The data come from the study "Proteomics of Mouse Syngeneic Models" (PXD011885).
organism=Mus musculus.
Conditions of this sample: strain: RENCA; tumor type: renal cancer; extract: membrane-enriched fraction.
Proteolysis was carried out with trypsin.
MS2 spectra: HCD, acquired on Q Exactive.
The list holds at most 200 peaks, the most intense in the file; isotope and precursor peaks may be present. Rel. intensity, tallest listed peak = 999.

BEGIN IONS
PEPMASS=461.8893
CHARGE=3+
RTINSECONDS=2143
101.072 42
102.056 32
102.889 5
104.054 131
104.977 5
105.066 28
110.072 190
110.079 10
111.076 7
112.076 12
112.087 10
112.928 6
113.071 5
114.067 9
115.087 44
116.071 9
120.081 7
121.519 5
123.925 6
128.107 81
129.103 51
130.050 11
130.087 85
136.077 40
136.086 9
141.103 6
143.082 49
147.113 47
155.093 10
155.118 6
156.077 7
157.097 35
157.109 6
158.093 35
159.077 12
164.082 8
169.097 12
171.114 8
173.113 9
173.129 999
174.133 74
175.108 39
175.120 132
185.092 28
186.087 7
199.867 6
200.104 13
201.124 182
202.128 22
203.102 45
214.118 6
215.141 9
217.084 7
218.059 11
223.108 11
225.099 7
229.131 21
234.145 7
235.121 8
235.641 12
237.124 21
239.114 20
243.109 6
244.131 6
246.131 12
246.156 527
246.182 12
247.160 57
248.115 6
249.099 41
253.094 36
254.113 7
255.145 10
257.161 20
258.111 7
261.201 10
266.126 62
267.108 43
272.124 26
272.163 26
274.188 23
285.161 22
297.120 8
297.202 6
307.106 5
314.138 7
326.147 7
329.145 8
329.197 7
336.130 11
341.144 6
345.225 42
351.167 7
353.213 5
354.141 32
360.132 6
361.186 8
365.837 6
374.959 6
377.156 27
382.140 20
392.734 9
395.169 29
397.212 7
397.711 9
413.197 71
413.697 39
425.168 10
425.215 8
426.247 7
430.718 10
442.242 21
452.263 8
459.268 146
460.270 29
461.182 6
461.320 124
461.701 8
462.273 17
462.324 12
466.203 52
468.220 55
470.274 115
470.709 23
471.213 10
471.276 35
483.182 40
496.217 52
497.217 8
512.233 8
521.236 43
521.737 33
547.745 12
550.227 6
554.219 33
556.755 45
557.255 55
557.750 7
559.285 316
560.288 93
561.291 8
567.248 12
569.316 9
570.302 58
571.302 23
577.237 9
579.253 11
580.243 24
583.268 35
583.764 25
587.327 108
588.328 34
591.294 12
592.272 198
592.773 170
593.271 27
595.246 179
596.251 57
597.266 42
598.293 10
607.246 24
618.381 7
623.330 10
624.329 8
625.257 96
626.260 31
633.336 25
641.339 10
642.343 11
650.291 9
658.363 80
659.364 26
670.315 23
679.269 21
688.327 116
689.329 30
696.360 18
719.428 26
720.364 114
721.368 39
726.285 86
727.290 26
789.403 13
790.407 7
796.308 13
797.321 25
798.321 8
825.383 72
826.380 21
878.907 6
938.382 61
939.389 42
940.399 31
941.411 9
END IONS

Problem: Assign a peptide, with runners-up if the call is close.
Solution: SIAATDHEPTDAR, confident, 98%

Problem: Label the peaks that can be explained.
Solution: 173.129: a2 | 246.156: y2 | 559.285: y5 | 592.272: y11^2+ | 110.072: immonium H | 201.124: b2 | 592.773: y11^2+ isotope | 175.120: y1 | 688.327: y6 | 560.288: y5 isotope | 174.133: a2 isotope | 825.383: b8 | 413.197: b8^2+ | 247.160: y2 isotope | 557.255: y10^2+ isotope | 143.082: int(AA) | 556.755: y10^2+ | 115.087: int(AA-CO) | 267.108: int(HE) | 521.236: y9^2+ | 249.099: int(HE-H2O) | 483.182: int(TDHE) | 413.697: b8^2+ isotope | 253.094: int(DH) | 583.268: y11-H2O^2+ | 158.093: y1-NH3 | 521.737: y9^2+ isotope | 102.056: immonium E | 354.141: int(TDH) | 689.329: y6 isotope | 593.271: y11^2+ 2nd isotope | 272.163: b3 | 583.764: y11-H2O^2+ isotope | 470.709: y8^2+ | 670.315: y6-H2O | 202.128: b2 isotope | 229.131: y2-NH3 | 826.380: b8 isotope | 239.114: int(HE-CO) | 382.140: int(DHE) | 547.745: y10-H2O^2+ | 223.108: y4-NH3^2+ | 336.130: int(TDH-H2O) | 471.213: y8^2+ isotope | 112.087: immonium R-NH3 | 561.291: y5 2nd isotope | 361.186: y3 | 225.099: int(DH-CO) | 111.076: immonium H isotope | 314.138: int(PTD) | 217.084: int(TD) | 157.109: y1-H2O | 244.131: int(AAT)
Another precursor seems to contribute: HQEAEMAQNAVR [z=3] - 266.126: b2 | 274.188: y2 | 345.225: y3 | 395.169: b3 | 459.268: y4 | 466.203: b4 | 587.327: y5 | 595.246: b5 | 658.363: y6 | 789.403: y7